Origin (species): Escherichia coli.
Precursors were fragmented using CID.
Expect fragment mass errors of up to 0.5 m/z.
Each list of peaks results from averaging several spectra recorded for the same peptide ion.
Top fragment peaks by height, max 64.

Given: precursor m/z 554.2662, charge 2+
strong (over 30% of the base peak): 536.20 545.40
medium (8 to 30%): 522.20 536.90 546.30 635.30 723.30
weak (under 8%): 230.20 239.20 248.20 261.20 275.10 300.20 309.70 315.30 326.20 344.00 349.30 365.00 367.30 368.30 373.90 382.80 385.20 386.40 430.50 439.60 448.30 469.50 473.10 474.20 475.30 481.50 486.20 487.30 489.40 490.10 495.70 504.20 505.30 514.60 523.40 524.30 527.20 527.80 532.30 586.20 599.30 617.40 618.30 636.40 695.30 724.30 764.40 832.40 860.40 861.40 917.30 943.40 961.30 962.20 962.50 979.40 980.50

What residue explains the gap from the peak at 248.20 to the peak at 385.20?
With a residue mass of 137.06, histidine (H) matches the gap of 137.00.

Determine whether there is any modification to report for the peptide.
Yes, this peptide has cyclisation to pyroglutamate on Q1.

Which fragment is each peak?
{"y_2 +TK": 248.20, "y_3 +H": 385.20, "y_4 +H": 522.20, "y_5 +I": 635.30, "y_7(2+) +ME": 448.30, "b_3 +Q(pyro)TM": 344.00, "b_4 +E": 473.10, "b_6 +IH": 723.30, "b_7 +H": 860.40, "b_8 +T": 961.30, "y_4-18": 504.20, "y_5-18": 617.40, "y_8-17": 979.40, "b_3-18": 326.20, "p-18(2+)": 545.40, "y_3+i": 386.40, "b_4+i": 474.20, "y_4-18+i": 505.30, "y_5+i": 636.40, "b_6+i": 724.30, "b_7+i": 861.40, "b_8+i": 962.20, "y_8-17+i": 980.50}

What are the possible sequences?
Q(pyro)TMEIHHTK [almost certain]

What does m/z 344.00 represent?
It is b_3 at m/z 344.00: the first 3 residues (QTM), charge 1+.

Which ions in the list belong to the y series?
y2, y3, y4, y5 and y7.